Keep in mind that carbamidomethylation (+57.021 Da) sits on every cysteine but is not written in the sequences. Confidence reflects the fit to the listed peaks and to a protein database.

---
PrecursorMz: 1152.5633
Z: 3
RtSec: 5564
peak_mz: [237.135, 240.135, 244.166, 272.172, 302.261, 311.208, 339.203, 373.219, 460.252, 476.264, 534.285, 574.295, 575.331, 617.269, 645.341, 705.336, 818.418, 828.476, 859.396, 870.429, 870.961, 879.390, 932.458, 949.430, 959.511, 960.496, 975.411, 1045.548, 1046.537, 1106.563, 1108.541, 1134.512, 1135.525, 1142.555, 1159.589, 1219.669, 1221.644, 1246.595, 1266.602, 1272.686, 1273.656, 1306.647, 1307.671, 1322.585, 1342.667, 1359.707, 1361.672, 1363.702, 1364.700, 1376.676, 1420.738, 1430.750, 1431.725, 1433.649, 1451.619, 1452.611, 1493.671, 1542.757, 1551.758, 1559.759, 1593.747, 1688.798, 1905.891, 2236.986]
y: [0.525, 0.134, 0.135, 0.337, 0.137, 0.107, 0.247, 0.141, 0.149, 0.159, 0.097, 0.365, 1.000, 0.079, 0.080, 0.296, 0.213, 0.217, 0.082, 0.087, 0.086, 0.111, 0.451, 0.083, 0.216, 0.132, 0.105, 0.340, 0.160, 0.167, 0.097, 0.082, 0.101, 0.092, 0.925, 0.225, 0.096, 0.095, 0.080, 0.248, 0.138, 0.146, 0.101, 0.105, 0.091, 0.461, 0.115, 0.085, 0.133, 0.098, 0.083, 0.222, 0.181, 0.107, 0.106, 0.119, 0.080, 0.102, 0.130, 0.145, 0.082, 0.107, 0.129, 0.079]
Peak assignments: 575.331 = b6, 1159.589 = y10, 237.135 = b2, 1359.707 = y12, 932.458 = y8, 574.295 = y5, 1045.548 = y9, 272.172 = y2, 705.336 = y6, 1272.686 = y11, 339.203 = int VPAA, 1219.669 = b12, 1430.750 = y13, 828.476 = b9, 959.511 = b10, 818.418 = y7, 476.264 = b5, 460.252 = y4, 373.219 = y3, 240.135 = int PAA, 1364.700 = b14 isotope, 1551.758 = b16, 1542.757 = y14-NH3, 1142.555 = y10-NH3, 1342.667 = y12-NH3, 1363.702 = b14, 1420.738 = b15, 645.341 = int PGVMFL, 2236.986 = y21
Candidates: {"HVPAAVPGVMFLSGGMSEEEASINLNLMNSTPR": "confident, 99%"}
Chemical formula: C148H239N41O48S3; Monoisotopic mass: 3454.6683 Da; Share of listed intensity explained: 67%; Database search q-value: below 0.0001; From protein: Fructose-bisphosphate aldolase (FBA1, D7FNZ9); Order taken from the database: H1-V2, P3-A5, P7-V9, F11-L12, S13-G14, S17-E20, P32-R33

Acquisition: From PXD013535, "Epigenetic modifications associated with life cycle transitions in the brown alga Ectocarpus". Derived from Ectocarpus siliculosus. Sample conditions: strain: Ec32; material: histones from isolated nuclei; extract: acid-extracted histones, SDS-PAGE gel band, protease digest. The digesting enzyme was trypsin. Spectra from Q Exactive HF-X, fragmentation method HCD.